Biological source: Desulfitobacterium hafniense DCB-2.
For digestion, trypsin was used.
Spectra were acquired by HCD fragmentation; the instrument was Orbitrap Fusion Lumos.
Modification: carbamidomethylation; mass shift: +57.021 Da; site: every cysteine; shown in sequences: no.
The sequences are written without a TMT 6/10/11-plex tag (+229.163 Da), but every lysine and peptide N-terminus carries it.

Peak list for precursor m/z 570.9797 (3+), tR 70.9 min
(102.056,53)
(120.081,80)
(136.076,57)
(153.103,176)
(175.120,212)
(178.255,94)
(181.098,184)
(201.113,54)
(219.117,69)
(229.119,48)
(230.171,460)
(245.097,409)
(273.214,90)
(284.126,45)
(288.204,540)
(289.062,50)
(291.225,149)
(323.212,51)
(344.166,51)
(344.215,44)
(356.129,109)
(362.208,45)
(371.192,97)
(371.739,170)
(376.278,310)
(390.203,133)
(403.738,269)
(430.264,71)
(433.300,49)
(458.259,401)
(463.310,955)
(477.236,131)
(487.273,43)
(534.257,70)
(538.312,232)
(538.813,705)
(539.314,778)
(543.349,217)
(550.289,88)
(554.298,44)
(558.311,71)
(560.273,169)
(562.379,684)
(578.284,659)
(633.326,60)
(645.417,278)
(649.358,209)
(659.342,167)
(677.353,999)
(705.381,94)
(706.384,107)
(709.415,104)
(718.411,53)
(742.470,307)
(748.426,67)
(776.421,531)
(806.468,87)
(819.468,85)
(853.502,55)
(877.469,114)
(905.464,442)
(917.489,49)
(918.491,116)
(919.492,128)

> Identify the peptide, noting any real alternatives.
1. CSTVVEPM[Oxidation]VSK, probability 99%

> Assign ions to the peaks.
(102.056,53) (Imm-E)
(120.081,80) (n/a)
(136.076,57) (n/a)
(153.103,176) (n/a)
(175.120,212) (n/a)
(178.255,94) (n/a)
(181.098,184) (n/a)
(201.113,54) (n/a)
(219.117,69) (n/a)
(229.119,48) (VE internal)
(230.171,460) (tag ion)
(245.097,409) (PM[Oxidation] internal)
(273.214,90) (n/a)
(284.126,45) (n/a)
(288.204,540) (n/a)
(289.062,50) (n/a)
(291.225,149) (n/a)
(323.212,51) (n/a)
(344.166,51) (PM[Oxidation]V internal)
(344.215,44) (n/a)
(356.129,109) (n/a)
(362.208,45) (a1)
(371.192,97) (n/a)
(371.739,170) (y5-64^2)
(376.278,310) (y1)
(390.203,133) (b1)
(403.738,269) (y5^2)
(430.264,71) (n/a)
(433.300,49) (n/a)
(458.259,401) (n/a)
(463.310,955) (y2)
(477.236,131) (b2)
(487.273,43) (n/a)
(534.257,70) (n/a)
(538.312,232) (n/a)
(538.813,705) (n/a)
(539.314,778) (n/a)
(543.349,217) (n/a)
(550.289,88) (a3)
(554.298,44) (n/a)
(558.311,71) (n/a)
(560.273,169) (b3-18)
(562.379,684) (y3)
(578.284,659) (b3)
(633.326,60) (n/a)
(645.417,278) (y4-64)
(649.358,209) (a4)
(659.342,167) (b4-18)
(677.353,999) (b4)
(705.381,94) (n/a)
(706.384,107) (n/a)
(709.415,104) (y4)
(718.411,53) (n/a)
(742.470,307) (y5-64)
(748.426,67) (a5)
(776.421,531) (b5)
(806.468,87) (y5)
(819.468,85) (n/a)
(853.502,55) (n/a)
(877.469,114) (a6)
(905.464,442) (b6)
(917.489,49) (n/a)
(918.491,116) (y6-17)
(919.492,128) (y6-17 isotope)